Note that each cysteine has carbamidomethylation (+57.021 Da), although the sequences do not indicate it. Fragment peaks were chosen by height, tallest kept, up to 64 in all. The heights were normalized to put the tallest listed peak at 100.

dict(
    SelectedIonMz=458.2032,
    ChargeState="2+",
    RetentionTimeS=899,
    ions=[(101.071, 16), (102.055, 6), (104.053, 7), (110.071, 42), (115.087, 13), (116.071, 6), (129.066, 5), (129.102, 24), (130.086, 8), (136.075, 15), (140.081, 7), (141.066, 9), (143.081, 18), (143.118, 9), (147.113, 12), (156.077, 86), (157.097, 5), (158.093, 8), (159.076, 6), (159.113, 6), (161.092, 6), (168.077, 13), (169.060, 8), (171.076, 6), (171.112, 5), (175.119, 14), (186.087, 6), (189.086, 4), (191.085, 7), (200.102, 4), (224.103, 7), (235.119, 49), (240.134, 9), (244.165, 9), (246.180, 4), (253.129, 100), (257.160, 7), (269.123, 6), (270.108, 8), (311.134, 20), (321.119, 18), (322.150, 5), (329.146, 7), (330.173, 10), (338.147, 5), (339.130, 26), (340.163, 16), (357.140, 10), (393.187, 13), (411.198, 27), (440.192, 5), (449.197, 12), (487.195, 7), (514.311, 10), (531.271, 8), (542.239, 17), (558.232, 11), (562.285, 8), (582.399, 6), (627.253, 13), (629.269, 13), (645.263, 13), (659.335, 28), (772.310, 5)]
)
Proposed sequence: QGTSMASPH [99%]
Mods: none; Calculated monoisotopic mass: 914.3916 Da; Bond coverage: 7 of 8; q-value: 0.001; Order taken from the database: Q1-G2
Annotated peaks: {"y2": 253.129, "y1": 156.077, "y2-H2O": 235.119, "imm H": 110.071, "y4": 411.198, "y5": 542.239, "a1": 101.071, "y3": 340.163, "b2-H2O": 168.077, "y4-H2O": 393.187, "y6": 629.269, "b7-H2O": 645.263, "prec-H2O^2+": 449.197, "b6-H2O": 558.232, "b4-NH3": 357.140, "internal-GT-H2O": 141.066, "b3-NH3": 270.108, "b2-NH3": 169.060, "a2": 158.093, "b5-H2O": 487.195, "imm M": 104.053, "internal-TS-CO": 161.092, "internal-GT": 159.076, "internal-TS-H2O": 171.076, "b2": 186.087, "b3-H2O": 269.123, "y3-H2O": 322.150, "internal-TS": 189.086}

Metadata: The biological source of the sample is Bacillus amyloliquefaciens. Sample details: strain: Ba168 (CGMCC 6462); material: culture supernatant proteins; medium: inorganic nitrogen medium (glucose, ammonium sulfate); time: 72 h; extract: ammonium sulfate precipitate, tryptic digest. Peptides were produced with trypsin as the protease. Mass spectrometer used: Q Exactive.